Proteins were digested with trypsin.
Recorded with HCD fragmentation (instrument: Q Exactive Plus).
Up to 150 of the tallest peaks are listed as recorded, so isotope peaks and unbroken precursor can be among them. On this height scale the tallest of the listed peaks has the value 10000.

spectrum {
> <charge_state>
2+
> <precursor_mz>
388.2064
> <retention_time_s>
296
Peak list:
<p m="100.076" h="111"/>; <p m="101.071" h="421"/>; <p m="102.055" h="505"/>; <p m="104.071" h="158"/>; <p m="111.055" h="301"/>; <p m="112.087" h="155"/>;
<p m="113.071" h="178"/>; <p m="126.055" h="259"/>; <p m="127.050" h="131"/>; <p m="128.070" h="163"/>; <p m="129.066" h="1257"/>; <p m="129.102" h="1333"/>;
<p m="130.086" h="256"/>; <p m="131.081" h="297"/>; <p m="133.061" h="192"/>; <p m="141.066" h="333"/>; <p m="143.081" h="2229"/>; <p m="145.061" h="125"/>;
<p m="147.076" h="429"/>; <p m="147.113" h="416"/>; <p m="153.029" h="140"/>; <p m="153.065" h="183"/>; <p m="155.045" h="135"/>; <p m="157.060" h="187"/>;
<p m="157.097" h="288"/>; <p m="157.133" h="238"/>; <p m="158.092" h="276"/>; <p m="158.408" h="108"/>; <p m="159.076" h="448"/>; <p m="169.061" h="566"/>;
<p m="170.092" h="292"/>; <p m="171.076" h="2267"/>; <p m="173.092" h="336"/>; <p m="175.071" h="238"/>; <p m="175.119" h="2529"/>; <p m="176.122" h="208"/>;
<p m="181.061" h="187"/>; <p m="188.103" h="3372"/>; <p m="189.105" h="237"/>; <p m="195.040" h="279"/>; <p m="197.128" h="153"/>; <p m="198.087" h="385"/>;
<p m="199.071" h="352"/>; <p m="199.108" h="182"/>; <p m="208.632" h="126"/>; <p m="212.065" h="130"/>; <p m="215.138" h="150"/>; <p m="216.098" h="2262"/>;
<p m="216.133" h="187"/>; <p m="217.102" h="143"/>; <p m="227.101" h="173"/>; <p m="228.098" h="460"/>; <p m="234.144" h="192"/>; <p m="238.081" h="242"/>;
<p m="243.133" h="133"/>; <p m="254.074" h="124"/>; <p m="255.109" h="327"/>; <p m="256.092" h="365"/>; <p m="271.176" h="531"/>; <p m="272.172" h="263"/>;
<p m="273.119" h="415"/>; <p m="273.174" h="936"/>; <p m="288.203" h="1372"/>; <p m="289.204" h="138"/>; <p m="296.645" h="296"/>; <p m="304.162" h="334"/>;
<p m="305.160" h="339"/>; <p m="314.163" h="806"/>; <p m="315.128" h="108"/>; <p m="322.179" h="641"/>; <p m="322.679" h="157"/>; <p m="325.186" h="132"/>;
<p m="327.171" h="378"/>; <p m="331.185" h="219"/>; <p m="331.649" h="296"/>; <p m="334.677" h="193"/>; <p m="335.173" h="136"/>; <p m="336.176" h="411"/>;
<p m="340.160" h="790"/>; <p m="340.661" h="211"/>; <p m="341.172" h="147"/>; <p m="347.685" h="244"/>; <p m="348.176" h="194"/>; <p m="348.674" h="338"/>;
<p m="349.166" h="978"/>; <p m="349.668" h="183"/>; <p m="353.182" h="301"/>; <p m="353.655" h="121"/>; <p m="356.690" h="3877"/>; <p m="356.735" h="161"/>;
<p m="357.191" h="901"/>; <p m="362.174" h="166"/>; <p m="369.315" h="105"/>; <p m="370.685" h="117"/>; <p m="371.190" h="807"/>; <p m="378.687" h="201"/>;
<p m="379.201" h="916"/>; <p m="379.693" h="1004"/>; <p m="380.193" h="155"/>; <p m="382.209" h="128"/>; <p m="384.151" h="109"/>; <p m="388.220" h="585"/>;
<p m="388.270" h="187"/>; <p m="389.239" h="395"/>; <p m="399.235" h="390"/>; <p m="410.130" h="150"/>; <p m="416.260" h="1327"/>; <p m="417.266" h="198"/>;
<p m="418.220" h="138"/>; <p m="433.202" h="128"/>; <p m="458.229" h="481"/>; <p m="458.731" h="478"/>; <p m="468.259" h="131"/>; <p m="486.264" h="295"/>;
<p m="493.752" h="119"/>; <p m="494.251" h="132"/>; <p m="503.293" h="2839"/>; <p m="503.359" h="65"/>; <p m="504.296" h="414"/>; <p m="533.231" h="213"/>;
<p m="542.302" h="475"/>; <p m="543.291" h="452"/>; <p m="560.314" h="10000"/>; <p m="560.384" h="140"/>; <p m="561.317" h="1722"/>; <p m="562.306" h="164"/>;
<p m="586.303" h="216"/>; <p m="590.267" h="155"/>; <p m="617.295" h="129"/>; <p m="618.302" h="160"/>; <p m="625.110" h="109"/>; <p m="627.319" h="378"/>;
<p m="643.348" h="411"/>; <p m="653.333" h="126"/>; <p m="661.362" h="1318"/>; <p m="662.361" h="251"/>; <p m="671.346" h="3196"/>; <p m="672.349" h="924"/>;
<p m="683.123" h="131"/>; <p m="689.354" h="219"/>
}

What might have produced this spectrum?
NTGSQLR
Certainty: 0.99

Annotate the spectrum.
  101.071 immonium Q
  112.087 immonium R-NH3
  127.050 internal GS-H2O
  131.081 internal TG-CO
  141.066 internal TG-H2O
  145.061 internal GS
  158.092 y1-NH3
  159.076 internal TG
  175.119 y1
  176.122 y1 M+1
  188.103 a2
  189.105 a2 M+1
  198.087 b2-H2O
  199.071 b2-NH3
  216.098 b2
  217.102 b2 M+1
  255.109 b3-H2O
  256.092 b3-NH3
  271.176 y2-NH3
  273.119 b3
  288.203 y2
  289.204 y2 M+1
  322.179 y6-H2O^2+
  322.679 y6-H2O^2+ M+1
  331.185 y6^2+
  379.201 precursor-H2O^2+
  379.693 precursor-NH3^2+
  380.193 precursor-NH3^2+ M+1
  399.235 y3-NH3
  416.260 y3
  417.266 y3 M+1
  486.264 y4-NH3
  503.293 y4
  504.296 y4 M+1
  542.302 y5-H2O
  543.291 y5-NH3
  560.314 y5
  561.317 y5 M+1
  643.348 y6-H2O
  661.362 y6
  662.361 y6 M+1

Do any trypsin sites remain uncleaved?
It has none.